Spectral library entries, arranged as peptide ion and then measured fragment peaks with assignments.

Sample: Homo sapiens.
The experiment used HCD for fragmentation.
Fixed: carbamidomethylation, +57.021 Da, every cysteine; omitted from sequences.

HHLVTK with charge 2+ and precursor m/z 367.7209
110.0720	100 <Imm-H>
129.1028	54 <y1-18>
130.0868	40 <y1-17>
137.0348	9
147.1132	43 <y1>
202.1090	6
212.1402	5
213.1599	5 <LV internal>
223.1562	13 <HL-28 internal>
230.1044	6
230.1490	32 <y2-18>
247.1305	8 <a2>
248.1613	50 <y2>
251.1039	8
251.1507	35 <HL internal>
255.0087	10
255.1460	3
258.0995	28
267.0816	11
274.0948	8
275.1257	72 <b2>
279.1456	7
285.0913	8
299.1906	25 <y5(2+)>
311.0723	11
332.2092	21
347.2303	20 <y3>
350.2215	19 <HLV internal>
358.7137	6 <precursor-18(2+)>
370.1999	46 <b3-18>
378.2153	15
388.2108	25 <b3>
433.2566	14
459.2815	8 <a4>
460.3146	22 <y4>
487.2814	19 <b4>
570.3124	11 <b5-18>
579.3625	6 <y5-18>
588.3275	6 <b5>
597.3737	43 <y5>
Posterior probability: 0.99

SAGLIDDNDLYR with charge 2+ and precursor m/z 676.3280
121.4511	2
129.1024	2
131.0816	12 <a2>
133.0863	3
136.0759	2 <Imm-Y>
138.9335	2
143.1179	14 <GL-28 internal>
159.0767	18 <b2>
171.1127	7 <GL internal>
175.1193	7 <y1>
199.1804	4
201.1242	3
216.0981	66 <b3>
217.0965	3
227.1390	2
242.1501	3 <AGL internal>
245.2355	3
299.4939	3
301.1876	35 <a4>
329.1821	37 <b4>
338.1806	4 <y2>
404.9071	6
439.7734	3
442.2672	4 <b5>
451.2675	7 <y3>
456.2149	3
517.9680	4
594.6668	4
680.3422	26 <y5>
687.3630	25
788.9133	4
795.3646	30 <y6>
910.3904	100 <y7>
1023.4730	83 <y8>
1193.5798	19 <y10>
Posterior probability: 0.99

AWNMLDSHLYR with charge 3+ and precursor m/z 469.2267
110.0721	13 <Imm-H>
120.0814	21
129.1028	17
130.0656	17
132.0813	47
136.0762	35 <Imm-Y>
147.1131	11
159.0923	31 <Imm-W>
170.0608	17
170.0929	46
175.1195	36 <y1>
187.0871	81
199.1812	21
217.1375	18
218.0964	41 <NM-28 internal>
230.1296	71 <a2>
239.0897	47
246.0908	33 <NM internal>
253.1422	64
258.1242	44 <b2>
294.6667	12 <y4(2+)>
303.2150	27
338.1834	47 <y2>
359.1755	12 <NML internal>
395.6944	13 <y6(2+)>
451.2682	29 <y3>
452.2337	33 <y7(2+)>
452.7424	13
453.2133	11 <LDSH internal>
517.7607	24 <y8(2+)>
522.7507	15
566.2703	27 <y9-17(2+)>
574.7798	32 <y9(2+)>
588.3348	29
630.2946	13
675.3604	62 <y5>
678.8230	23
790.3857	100 <y6>
800.3729	12
903.4707	85 <y7>
Posterior probability: 0.99

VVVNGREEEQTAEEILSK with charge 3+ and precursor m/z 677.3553
129.1027	5 <y1-18>
147.1133	6 <y1>
171.1498	68 <a2>
199.1449	43 <b2>
201.1243	3 <LS internal>
216.1354	3 <y2-18>
234.1455	15 <y2>
259.0936	3 <EE internal>
298.2142	3 <b3>
347.2301	12 <y3>
460.3159	6 <y4>
589.3585	6 <y5>
637.2708	4
685.3305	3
686.8047	8
715.3060	3
718.4025	8 <y6>
789.4373	14 <y7>
809.9042	7 <y14(2+)>
810.4035	8 <y14(2+)+i>
814.3697	6
843.3672	3
857.9173	6 <y15-18(2+)>
858.4133	9 <y15-17(2+)>
866.9242	31 <y15(2+)>
883.4598	3 <b8>
890.4830	13 <y8>
907.4540	11 <y16-18(2+)>
907.9485	18 <y16-17(2+)>
916.4574	100 <y16(2+)>
942.4286	5
957.4806	4 <y17-17(2+)>
965.9891	12 <y17(2+)>
1012.5152	5 <b9>
1018.5493	3 <y9>
1043.4766	3
1372.6058	5
1373.5840	4
1485.7062	4
1598.7705	3
Posterior probability: 0.99

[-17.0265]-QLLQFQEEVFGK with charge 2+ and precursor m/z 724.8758
120.0807	33 <Imm-F>
129.1021	41 <y1-18>
130.0865	13 <y1-17>
147.1126	35 <y1>
175.1195	19
186.1240	14 <y2-18>
187.1082	11 <y2-17>
197.1287	13 <a2>
204.1342	78 <y2>
225.1239	11 <b2>
231.1129	19
242.1499	53 <LQ internal>
244.0931	10
258.1090	12 <QE internal>
259.0932	15 <EE internal>
276.1341	31 <QF internal>
310.2128	17 <a3>
338.2073	42 <b3>
351.2023	100 <y3>
355.2333	20 <LLQ internal>
358.1609	13 <EEV internal>
370.1240	18
387.1517	18 <QEE internal>
387.1673	12 <FQE-18 internal>
405.1775	15 <FQE internal>
441.2000	11
450.2702	40 <y4>
466.2650	24 <b4>
486.2204	12 <QEEV internal>
534.2217	14 <FQEE internal>
547.2704	14 <y9-18(2+)>
579.3125	31 <y5>
645.2512	11
708.3558	37 <y6>
818.4083	14 <y7-18>
819.3845	26 <y7-17>
836.4140	28 <y7>
870.4394	13 <b7>
983.4820	71 <y8>
1094.5190	15 <y9-17>
Posterior probability: 0.99